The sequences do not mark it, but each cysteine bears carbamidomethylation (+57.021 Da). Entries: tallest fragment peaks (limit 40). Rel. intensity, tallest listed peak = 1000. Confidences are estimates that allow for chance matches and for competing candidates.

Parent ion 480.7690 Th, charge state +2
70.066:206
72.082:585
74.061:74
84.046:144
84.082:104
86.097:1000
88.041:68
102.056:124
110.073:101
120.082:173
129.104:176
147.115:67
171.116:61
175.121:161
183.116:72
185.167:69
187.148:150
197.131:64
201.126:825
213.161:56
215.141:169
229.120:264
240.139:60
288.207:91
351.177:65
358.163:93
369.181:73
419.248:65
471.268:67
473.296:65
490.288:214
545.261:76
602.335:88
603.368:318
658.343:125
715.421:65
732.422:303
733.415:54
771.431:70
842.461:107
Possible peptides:
1. DLELAMLR (99%)
Modifications: none
Precursor error: +12.9 ppm
Cleavages seen: 6 of 7
Measured neutral mass: 959.523 Da
Residues whose order the peaks leave open: D1-L2
Fragment matches: y1 (175.121), y2 (288.207), y3 (419.248), y4 (490.288), y5 (603.368), y6 (732.422), b2 (229.120), b3 (358.163), a1 (88.041), a2 (201.126), imm(E-H2O) (84.046), imm(L/I) (86.097), imm(E) (102.056)

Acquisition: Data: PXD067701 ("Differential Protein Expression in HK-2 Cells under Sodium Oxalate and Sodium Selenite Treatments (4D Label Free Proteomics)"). The sample originates from Homo sapiens. Urea lysis, FASP trypsin digestion; nanoLC (EASY nLC 1200, 30 cm C18, 150 min gradient) on Q Exactive HF-X, data-dependent acquisition, HCD top 60. The sample: strain: HK-2; material: cells. For digestion, trypsin was used. MS/MS fragmentation: HCD.